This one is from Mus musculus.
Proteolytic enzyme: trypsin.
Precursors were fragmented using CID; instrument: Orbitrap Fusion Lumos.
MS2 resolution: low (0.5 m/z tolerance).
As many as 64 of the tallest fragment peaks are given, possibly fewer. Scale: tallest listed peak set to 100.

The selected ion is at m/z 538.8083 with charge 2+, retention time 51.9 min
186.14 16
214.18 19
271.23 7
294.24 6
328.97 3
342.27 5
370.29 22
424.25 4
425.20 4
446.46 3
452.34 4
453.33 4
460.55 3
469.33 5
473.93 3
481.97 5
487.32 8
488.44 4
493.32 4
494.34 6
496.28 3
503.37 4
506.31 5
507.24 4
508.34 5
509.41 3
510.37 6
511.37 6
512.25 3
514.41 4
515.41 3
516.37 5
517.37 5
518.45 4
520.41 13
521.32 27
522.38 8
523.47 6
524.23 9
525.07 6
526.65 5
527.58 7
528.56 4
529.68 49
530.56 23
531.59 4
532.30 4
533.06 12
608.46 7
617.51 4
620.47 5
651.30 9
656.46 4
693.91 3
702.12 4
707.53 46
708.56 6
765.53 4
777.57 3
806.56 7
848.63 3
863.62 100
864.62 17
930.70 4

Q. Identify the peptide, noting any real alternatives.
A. NVGVVNSLFK [almost certain]

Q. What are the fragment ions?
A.
186.14	a2
214.18	b2
271.23	b3
294.24	y2
342.27	a4
370.29	b4
452.34	b5-NH3
469.33	b5
494.34	y4
529.68	p-H2O++
608.46	y5
707.53	y6
708.56	y6 isotope
765.53	b8-H2O
806.56	y7
863.62	y8
864.62	y8 isotope
930.70	b9

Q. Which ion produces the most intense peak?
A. It is y8 at m/z 863.62: the last 8 residues (GVVNSLFK), charge 1+.

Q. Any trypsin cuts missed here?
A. There are none.

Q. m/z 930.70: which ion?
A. The identity of the m/z 930.70 peak is b9: the first 9 residues (NVGVVNSLF), charge 1+.

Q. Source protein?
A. Conserved oligomeric Golgi complex subunit 5 (Cog5, Q8C0L8), residues 546 to 555.